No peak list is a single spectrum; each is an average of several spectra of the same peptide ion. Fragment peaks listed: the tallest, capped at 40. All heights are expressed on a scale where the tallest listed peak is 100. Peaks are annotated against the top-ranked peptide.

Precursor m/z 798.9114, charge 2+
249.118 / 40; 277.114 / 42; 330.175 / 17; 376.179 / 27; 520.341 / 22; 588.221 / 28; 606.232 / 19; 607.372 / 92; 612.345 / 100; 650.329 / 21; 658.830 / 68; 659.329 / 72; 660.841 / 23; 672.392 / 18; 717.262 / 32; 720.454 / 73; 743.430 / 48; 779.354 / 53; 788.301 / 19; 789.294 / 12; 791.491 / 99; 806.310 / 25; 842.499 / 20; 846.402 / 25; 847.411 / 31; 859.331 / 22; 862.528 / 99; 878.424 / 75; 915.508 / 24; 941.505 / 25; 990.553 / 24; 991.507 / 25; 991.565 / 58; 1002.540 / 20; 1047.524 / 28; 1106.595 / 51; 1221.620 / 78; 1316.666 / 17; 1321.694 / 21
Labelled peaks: 520.341 -> y4, 607.372 -> y5, 720.454 -> y6, 791.491 -> y7, 862.528 -> y8, 991.565 -> y9, 1106.595 -> y10, 1221.620 -> y11, 660.841 -> y12++, 277.114 -> b2, 376.179 -> b3, 606.232 -> b5, 806.310 -> b7, 588.221 -> b5-H2O, 717.262 -> b6-H2O, 788.301 -> b7-H2O, 859.331 -> b8-H2O, 249.118 -> a2, 789.294 -> b7-H2O iso1
Potential peptides:
1. EFVDDEAAISFLLK (near certain)
Modified residues: none
Chemical formula: C74H113N15O24
Share of listed intensity explained: 54%
Cleavages seen: 9 of 13
Order not shown by the fragments: E1-F2, F11-K14

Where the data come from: Derived from Zea mays. The spectra were recorded with CID fragmentation.